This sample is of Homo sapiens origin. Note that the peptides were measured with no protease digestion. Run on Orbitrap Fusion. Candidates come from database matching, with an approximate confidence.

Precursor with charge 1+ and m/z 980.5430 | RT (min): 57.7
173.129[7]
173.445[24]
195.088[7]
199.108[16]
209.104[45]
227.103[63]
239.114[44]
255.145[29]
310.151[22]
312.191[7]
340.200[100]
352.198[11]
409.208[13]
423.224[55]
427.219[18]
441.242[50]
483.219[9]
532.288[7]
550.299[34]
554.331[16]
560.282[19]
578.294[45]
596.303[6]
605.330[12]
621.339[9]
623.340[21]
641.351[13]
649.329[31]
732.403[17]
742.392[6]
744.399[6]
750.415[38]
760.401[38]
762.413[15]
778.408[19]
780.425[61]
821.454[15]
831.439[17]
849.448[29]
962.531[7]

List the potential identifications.
SLPELTHAL
Estimated probability: 0.99
Other contenders: -

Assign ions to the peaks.
340.200 y3, 227.103 PE internal, 780.425 y7, 441.242 y4, 209.104 HA internal, 578.294 PELTH internal, 239.114 TH internal, 750.415 a7, 760.401 b7-18, 649.329 PELTHA internal, 849.448 b8, 310.151 THA internal, 623.340 b6-18, 778.408 b7, 427.219 b4, 831.439 b8-18, 554.331 y5, 199.108 PE-28 internal, 762.413 y7-18, 821.454 a8, 641.351 b6, 409.208 b4-18, 352.198 LTH internal, 173.129 a2, 962.531 parent-18

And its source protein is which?
Protein DOP1B (DOP1B, Q9Y3R5), residues 521 to 529.

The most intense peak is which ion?
The annotation at m/z 340.200 is y3, which stands for the last 3 residues (HAL), charge 1+.